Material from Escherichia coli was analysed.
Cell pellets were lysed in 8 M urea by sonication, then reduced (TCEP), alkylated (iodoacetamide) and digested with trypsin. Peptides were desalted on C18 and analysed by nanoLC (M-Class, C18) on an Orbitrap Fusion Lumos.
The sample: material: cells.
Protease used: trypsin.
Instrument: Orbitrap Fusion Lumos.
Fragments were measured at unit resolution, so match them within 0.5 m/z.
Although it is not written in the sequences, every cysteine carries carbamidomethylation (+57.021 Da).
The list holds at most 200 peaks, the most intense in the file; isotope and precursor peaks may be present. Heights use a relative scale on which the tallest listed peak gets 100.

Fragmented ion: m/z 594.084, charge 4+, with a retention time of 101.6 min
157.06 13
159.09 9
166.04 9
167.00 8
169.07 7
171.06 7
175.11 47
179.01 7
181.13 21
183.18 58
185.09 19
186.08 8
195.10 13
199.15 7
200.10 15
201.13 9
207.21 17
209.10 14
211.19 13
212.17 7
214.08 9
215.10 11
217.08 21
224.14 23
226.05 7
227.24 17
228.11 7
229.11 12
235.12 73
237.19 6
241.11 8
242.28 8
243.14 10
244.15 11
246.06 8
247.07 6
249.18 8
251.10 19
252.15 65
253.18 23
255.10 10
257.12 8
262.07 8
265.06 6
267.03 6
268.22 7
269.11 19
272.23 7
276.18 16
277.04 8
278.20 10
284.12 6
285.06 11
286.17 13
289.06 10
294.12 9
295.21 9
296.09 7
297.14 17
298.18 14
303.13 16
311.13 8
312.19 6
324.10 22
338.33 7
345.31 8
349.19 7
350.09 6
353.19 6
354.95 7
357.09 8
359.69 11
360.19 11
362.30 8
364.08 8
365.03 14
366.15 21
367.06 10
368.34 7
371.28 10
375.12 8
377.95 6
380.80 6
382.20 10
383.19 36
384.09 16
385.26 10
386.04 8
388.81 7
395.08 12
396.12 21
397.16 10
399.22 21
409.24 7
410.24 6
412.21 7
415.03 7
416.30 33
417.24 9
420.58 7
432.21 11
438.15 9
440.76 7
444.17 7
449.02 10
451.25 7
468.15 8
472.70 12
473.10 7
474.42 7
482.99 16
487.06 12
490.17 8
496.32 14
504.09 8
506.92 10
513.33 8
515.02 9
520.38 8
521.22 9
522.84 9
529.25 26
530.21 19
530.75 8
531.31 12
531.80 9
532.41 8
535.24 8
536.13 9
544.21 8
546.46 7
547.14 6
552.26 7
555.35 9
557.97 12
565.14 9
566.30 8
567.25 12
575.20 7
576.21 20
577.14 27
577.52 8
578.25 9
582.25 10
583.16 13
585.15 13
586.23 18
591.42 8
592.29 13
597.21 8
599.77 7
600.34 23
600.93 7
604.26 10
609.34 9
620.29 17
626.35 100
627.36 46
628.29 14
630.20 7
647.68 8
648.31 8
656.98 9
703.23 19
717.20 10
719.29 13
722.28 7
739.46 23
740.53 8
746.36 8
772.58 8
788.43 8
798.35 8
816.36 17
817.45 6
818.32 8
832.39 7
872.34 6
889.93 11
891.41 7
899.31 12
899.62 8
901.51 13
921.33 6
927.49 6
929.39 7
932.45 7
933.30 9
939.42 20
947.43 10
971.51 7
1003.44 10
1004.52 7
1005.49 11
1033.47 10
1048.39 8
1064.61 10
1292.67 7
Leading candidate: NHMLVGGVRPHLYCLPILKR
Confidence: secure
Monoisotopic mass: 2372.3086 Da
Explained intensity: 22%
Protein match: Dihydroorotase (pyrC, Q8X8N8)
Organism: Escherichia coli
Neutral mass: 2372.307 Da
Order not fixed by the main ion series: N1-H2, V5-R9, P10-Y13
Interpreted peaks:
y1	175.11
a2	224.14
b2-NH3	235.12
b2	252.15
y2	303.13
b3	383.19
y3	416.30
y3+i	417.24
b9^2	482.99
b4	496.32
y4	529.25
y5	626.35
y5+i	627.36
y6	739.46
y6+i	740.53
y7	899.62